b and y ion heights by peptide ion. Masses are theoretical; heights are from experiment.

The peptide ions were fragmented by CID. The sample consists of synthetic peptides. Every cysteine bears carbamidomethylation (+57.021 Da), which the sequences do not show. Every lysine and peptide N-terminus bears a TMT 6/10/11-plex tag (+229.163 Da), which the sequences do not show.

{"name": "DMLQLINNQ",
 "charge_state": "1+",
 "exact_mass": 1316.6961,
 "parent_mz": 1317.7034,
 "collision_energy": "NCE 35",
 "peaks": [[476.238, 110, "b2"], [589.322, 200, "b3"], [717.380, 769, "b4"], [729.389, 10, "y6"], [830.464, 899, "b5"], [943.548, 999, "b6"], [973.514, 10, "y8"], [1057.591, 450, "b7"], [1171.634, 440, "b8"]]}

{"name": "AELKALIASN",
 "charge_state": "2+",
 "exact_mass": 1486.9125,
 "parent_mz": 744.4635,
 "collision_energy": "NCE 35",
 "peaks": [[301.207, 30, "b1"], [430.250, 90, "b2"], [486.318, 350, "b5 2+"], [529.842, 60, "y8 2+"], [542.860, 749, "b6 2+"], [543.334, 370, "b3"], [599.402, 889, "b7 2+"], [634.921, 999, "b8 2+"], [678.437, 370, "b9 2+"], [900.592, 50, "b4"], [945.593, 30, "y7"], [971.629, 40, "b5"], [1058.677, 50, "y8"], [1084.713, 70, "b6"], [1187.720, 30, "y9"], [1197.797, 30, "b7"], [1268.834, 10, "b8"]]}

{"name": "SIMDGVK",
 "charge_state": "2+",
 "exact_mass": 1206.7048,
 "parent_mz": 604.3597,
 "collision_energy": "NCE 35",
 "peaks": [[317.202, 140, "b1"], [376.276, 270, "y1"], [430.286, 120, "b2"], [475.344, 30, "y2"], [532.366, 999, "y3"], [561.327, 130, "b3"], [647.393, 90, "y4"], [676.354, 679, "b4"], [733.375, 30, "b5"], [778.433, 100, "y5"], [832.444, 50, "b6"], [891.517, 40, "y6"]]}

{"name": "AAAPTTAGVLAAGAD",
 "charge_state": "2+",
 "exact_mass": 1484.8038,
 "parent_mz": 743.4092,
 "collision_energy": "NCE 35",
 "peaks": [[333.140, 26, "y4"], [404.178, 26, "y5"], [443.282, 39, "b3"], [517.262, 39, "y6"], [641.382, 999, "b5"], [673.352, 26, "y8"], [813.467, 26, "b7"], [969.557, 78, "b9"], [1043.537, 39, "y12"], [1082.641, 52, "b10"], [1153.678, 65, "b11"]]}

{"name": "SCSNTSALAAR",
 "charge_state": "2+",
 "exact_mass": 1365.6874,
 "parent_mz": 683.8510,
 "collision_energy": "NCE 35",
 "peaks": [[246.156, 70, "y2"], [317.202, 430, "b1"], [345.201, 30, "y7 2+"], [402.222, 40, "y8 2+"], [430.277, 180, "y4"], [445.738, 80, "y9 2+"], [477.233, 230, "b2"], [501.314, 130, "y5"], [525.753, 260, "y10 2+"], [564.265, 360, "b3"], [588.346, 260, "y6"], [678.308, 140, "b4"], [689.394, 120, "y7"], [779.356, 230, "b5"], [803.437, 340, "y8"], [866.388, 170, "b6"], [890.469, 490, "y9"], [937.425, 859, "b7"], [1050.509, 999, "b8"], [1121.546, 400, "b9"], [1192.583, 829, "b10"]]}

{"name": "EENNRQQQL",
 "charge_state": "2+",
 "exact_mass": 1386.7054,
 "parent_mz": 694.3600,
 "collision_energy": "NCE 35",
 "peaks": [[260.160, 20, "y2"], [359.213, 160, "b1"], [388.219, 20, "y3"], [436.725, 230, "b5 2+"], [488.255, 280, "b2"], [500.754, 120, "b6 2+"], [516.278, 10, "y4"], [564.783, 320, "b7 2+"], [602.298, 160, "b3"], [628.813, 999, "b8 2+"], [672.379, 270, "y5"], [716.341, 120, "b4"], [786.422, 80, "y6"], [872.442, 130, "b5"], [900.465, 310, "y7"], [1000.501, 60, "b6"], [1029.507, 210, "y8"], [1128.560, 70, "b7"]]}

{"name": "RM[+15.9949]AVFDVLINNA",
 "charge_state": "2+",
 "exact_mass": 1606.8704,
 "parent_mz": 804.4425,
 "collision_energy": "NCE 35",
 "peaks": [[318.141, 60, "y3"], [386.271, 150, "b1"], [431.225, 60, "y4"], [483.257, 509, "b6 2+"], [532.792, 160, "b7 2+"], [533.307, 170, "b2"], [544.309, 70, "y5"], [589.334, 589, "b8 2+"], [604.344, 50, "b3"], [643.377, 170, "y6"], [645.876, 320, "b9 2+"], [702.897, 360, "b10 2+"], [703.412, 450, "b4"], [758.404, 60, "y7"], [759.919, 999, "b11 2+"], [850.481, 60, "b5"], [905.473, 20, "y8"], [965.508, 460, "b6"], [1004.541, 20, "y9"], [1064.576, 130, "b7"], [1075.578, 10, "y10"], [1177.660, 160, "b8"], [1290.744, 180, "b9"], [1404.787, 20, "b10"]]}

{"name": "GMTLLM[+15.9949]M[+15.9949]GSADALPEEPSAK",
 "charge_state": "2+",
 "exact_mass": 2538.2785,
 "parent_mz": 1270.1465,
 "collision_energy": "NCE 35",
 "peaks": [[376.276, 30, "y1"], [418.232, 10, "b2"], [447.313, 20, "y2"], [519.280, 30, "b3"], [534.345, 10, "y3"], [631.398, 370, "y4"], [632.364, 130, "b4"], [745.448, 100, "b5"], [760.440, 80, "y5"], [889.483, 20, "y6"], [892.483, 50, "b6"], [986.536, 999, "y7"], [1011.010, 10, "y17 2+"], [1039.519, 30, "b7"], [1096.540, 20, "b8"], [1099.620, 130, "y8"], [1127.054, 20, "y19 2+"], [1170.657, 350, "y9"], [1183.572, 40, "b9"], [1254.609, 30, "b10"], [1285.684, 50, "y10"], [1356.721, 40, "y11"], [1369.636, 150, "b11"], [1440.673, 90, "b12"], [1443.753, 20, "y12"], [1500.774, 40, "y13"], [1553.757, 360, "b13"], [1647.810, 20, "y14"], [1779.853, 30, "b15"], [1794.845, 10, "y15"], [1907.929, 10, "y16"], [1908.895, 80, "b16"]]}

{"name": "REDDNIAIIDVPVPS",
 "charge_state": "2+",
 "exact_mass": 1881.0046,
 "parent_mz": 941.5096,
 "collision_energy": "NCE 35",
 "peaks": [[399.224, 30, "y4"], [498.292, 40, "y5"], [522.270, 60, "b7 2+"], [578.812, 90, "b8 2+"], [613.319, 10, "y6"], [630.341, 40, "b3"], [635.354, 50, "b9 2+"], [692.867, 709, "b10 2+"], [726.403, 20, "y7"], [742.401, 390, "b11 2+"], [745.368, 80, "b4"], [790.928, 190, "b12 2+"], [839.487, 20, "y8"], [840.462, 999, "b13 2+"], [859.411, 20, "b5"], [888.988, 100, "b14 2+"], [910.524, 70, "y9"], [972.495, 20, "b6"], [1043.532, 40, "b7"], [1156.616, 100, "b8"], [1269.700, 50, "b9"], [1384.727, 120, "b10"], [1483.795, 150, "b11"], [1679.917, 40, "b13"]]}

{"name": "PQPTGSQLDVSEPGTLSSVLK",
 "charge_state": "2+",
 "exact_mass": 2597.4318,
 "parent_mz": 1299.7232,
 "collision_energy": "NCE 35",
 "peaks": [[376.276, 50, "y1"], [455.282, 130, "b2"], [489.360, 110, "y2"], [588.428, 50, "y3"], [653.382, 60, "b4"], [675.460, 100, "y4"], [710.403, 20, "b5"], [762.492, 120, "y5"], [797.435, 60, "b6"], [875.576, 70, "y6"], [901.509, 10, "y15 2+"], [925.494, 100, "b7"], [973.536, 30, "y17 2+"], [976.624, 40, "y7"], [1033.646, 30, "y8"], [1038.578, 100, "b8"], [1072.586, 30, "y19 2+"], [1130.698, 999, "y9"], [1136.615, 40, "y20 2+"], [1153.605, 689, "b9"], [1252.673, 350, "b10"], [1259.741, 150, "y10"], [1339.706, 120, "b11"], [1346.773, 200, "y11"], [1445.841, 440, "y12"], [1468.748, 619, "b12"], [1560.868, 90, "y13"], [1622.822, 20, "b14"], [1673.952, 40, "y14"], [1723.870, 20, "b15"], [1802.011, 10, "y15"], [1836.954, 30, "b16"], [1889.043, 10, "y16"], [1923.986, 10, "b17"], [1946.064, 40, "y17"]]}

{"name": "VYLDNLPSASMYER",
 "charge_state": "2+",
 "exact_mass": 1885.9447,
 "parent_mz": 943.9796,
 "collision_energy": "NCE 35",
 "peaks": [[329.239, 175, "b1"], [492.302, 200, "b2"], [584.277, 25, "y10 2+"], [598.265, 25, "y4"], [605.386, 150, "b3"], [685.297, 75, "y5"], [720.413, 999, "b4"], [756.334, 75, "y6"], [834.456, 475, "b5"], [843.367, 75, "y7"], [947.540, 150, "b6"], [1044.593, 25, "b7"], [1053.503, 125, "y9"], [1131.625, 50, "b8"], [1167.546, 874, "y10"], [1202.662, 75, "b9"], [1282.573, 250, "y11"], [1289.694, 50, "b10"], [1395.657, 175, "y12"], [1420.734, 50, "b11"], [1558.721, 400, "y13"], [1583.798, 25, "b12"], [1712.840, 150, "b13"]]}

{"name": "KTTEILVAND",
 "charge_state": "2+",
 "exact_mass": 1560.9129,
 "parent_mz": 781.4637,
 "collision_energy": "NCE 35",
 "peaks": [[319.125, 10, "y3"], [418.193, 20, "y4"], [516.329, 270, "b5 2+"], [572.871, 819, "b6 2+"], [587.428, 20, "b1"], [622.405, 999, "b7 2+"], [644.361, 20, "y6"], [657.924, 609, "b8 2+"], [714.945, 380, "b9 2+"], [918.566, 40, "b4"], [1031.650, 70, "b5"], [1144.734, 90, "b6"], [1243.803, 60, "b7"], [1314.840, 20, "b8"]]}